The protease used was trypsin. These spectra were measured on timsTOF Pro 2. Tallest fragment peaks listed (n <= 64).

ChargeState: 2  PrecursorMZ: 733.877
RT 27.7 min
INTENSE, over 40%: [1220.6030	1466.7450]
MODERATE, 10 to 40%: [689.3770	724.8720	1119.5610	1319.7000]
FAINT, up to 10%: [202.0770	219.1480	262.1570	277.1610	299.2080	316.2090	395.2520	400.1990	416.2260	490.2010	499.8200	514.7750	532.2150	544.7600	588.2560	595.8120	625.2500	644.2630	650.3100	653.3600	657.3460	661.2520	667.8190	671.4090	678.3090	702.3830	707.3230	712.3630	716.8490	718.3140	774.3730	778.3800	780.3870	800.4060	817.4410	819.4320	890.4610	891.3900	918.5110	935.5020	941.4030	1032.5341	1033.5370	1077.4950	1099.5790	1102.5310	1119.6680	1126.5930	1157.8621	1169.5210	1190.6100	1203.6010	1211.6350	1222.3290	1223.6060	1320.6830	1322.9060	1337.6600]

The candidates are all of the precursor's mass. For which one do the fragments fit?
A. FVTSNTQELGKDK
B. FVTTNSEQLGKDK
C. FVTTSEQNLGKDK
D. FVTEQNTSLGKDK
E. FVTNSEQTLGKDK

Answer: A
b and y ions matched to peaks: 8 for A, 5 for B, 3 for C, 3 for D and 4 for E.

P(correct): 0.99
Peak assignments: 219.1480 is a2+, 299.2080 is internal LGK, 650.3100 is b6+, 689.3770 is y6+, 724.8720 is precursor-H2O++, 778.3800 is b7+, 800.4060 is y7-NH3+, 817.4410 is y7+, 1032.5341 is y9+, 1033.5370 is y9+ isotope, 1102.5310 is y10-NH3+, 1119.5610 is y10+, 1203.6010 is y11-NH3+, 1220.6030 is y11+, 1319.7000 is y12+, 1466.7450 is precursor+